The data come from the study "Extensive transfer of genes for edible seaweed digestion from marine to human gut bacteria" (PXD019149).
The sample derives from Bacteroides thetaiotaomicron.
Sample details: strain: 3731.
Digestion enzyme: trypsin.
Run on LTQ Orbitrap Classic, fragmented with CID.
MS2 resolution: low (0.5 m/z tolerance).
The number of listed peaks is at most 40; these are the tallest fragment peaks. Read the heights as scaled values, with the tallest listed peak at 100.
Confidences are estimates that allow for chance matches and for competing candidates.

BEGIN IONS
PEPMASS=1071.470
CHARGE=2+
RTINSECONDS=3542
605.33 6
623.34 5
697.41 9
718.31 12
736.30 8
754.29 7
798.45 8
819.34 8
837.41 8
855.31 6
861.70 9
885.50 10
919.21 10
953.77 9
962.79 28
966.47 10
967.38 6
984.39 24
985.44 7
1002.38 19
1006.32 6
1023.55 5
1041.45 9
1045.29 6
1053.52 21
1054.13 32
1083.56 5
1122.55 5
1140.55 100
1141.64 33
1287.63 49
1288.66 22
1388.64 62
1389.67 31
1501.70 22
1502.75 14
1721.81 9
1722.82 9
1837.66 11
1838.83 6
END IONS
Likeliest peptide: MSSN[Deamidated]GYLTFGPTSTYNDGTK, probability 0.90
Theoretical neutral mass: 2140.9259 Da
Cleavages seen: 12 of 19
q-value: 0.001
From protein: Tail fiber domain-containing protein (GAN91_03070, A0A1G1U954)
Taxon: Bacteroides thetaiotaomicron
Ions assigned:
- b6-H2O, 623.34
- y6, 697.41
- b7-H2O, 736.30
- b7, 754.29
- y7, 798.45
- b8-H2O, 837.41
- b8, 855.31
- y16++, 861.70
- y8, 885.50
- y17++, 919.21
- y18++, 962.79
- b9-H2O, 984.39
- b9, 1002.38
- b10-H2O, 1041.45
- y10, 1083.56
- y11-H2O, 1122.55
- y11, 1140.55
- y11 13C, 1141.64
- y12, 1287.63
- y12 13C, 1288.66
- y13, 1388.64
- y13 13C, 1389.67
- y14, 1501.70
- y14 13C, 1502.75
- y16, 1721.81
- b17, 1837.66
- b17 13C, 1838.83